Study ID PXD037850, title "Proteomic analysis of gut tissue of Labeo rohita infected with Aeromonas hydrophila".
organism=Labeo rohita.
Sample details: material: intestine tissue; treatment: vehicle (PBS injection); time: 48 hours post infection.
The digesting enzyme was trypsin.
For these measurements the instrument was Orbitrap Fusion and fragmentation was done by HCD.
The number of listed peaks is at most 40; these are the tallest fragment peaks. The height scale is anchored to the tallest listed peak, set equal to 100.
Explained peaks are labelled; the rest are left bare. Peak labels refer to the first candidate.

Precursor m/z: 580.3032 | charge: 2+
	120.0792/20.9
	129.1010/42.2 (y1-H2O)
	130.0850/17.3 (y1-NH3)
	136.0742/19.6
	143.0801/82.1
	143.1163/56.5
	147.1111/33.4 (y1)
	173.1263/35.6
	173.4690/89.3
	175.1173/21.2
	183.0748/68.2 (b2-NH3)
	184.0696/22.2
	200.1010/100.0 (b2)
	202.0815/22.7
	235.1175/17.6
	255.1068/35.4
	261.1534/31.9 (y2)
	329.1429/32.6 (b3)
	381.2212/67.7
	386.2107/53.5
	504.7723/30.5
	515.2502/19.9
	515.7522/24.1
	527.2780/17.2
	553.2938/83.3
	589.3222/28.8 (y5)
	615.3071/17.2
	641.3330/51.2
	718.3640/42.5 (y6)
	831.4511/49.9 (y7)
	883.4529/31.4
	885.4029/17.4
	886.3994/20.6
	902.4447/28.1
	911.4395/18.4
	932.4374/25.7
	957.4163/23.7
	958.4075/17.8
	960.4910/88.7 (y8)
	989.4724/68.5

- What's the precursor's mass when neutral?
  1158.592 Da, from (m/z − 1.00728) × 2.

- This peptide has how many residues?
  The peptide has 10 residues.

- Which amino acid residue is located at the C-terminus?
  K, lysine.

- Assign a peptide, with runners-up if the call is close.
  1) AQEIETNINK (near certain, 99%)

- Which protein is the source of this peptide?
  Paralemmin-3 (H4Q32_011764, A0ABQ8MK87), residues 74 to 83 (not unique: other genes encoding it, 1).

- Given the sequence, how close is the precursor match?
  The expected m/z is 580.3013, making the error +3.3 ppm.

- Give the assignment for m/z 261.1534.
  The peak at m/z 261.1534 comes from y2, that is, the last 2 residues (NK), charge 1+.

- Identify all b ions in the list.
  b2 and b3.